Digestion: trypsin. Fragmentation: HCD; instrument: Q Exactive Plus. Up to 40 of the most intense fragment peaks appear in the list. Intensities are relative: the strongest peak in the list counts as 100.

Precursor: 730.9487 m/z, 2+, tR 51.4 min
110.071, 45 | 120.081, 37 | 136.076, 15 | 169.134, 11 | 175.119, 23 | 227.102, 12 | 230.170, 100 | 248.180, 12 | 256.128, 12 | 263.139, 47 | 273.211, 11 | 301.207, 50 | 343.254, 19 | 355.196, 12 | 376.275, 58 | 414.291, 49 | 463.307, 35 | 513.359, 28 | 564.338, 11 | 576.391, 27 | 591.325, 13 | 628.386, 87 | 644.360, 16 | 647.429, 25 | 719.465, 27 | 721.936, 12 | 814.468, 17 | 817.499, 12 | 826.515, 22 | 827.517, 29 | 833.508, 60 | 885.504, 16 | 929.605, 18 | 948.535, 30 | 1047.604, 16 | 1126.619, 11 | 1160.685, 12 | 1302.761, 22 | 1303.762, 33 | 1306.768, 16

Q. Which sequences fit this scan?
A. (+229.16)-ALVDWALSK(+229.16)
Confidence: 99%
Close rivals: none found

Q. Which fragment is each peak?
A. 230.170 [intact tag]; 628.386 [b4]; 833.508 [y5]; 376.275 [y1]; 301.207 [b1]; 414.291 [b2]; 463.307 [y2]; 948.535 [y6]; 513.359 [b3]; 576.391 [y3]; 647.429 [y4]; 814.468 [b5]; 1047.604 [y7]; 885.504 [b6]; 721.936 [parent-H2O^2+]; 1160.685 [y8]; 273.211 [a1]

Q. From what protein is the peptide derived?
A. ABC transporter substrate-binding protein (DQK91_01310, A0A6P1ZM45), residues 267 to 275.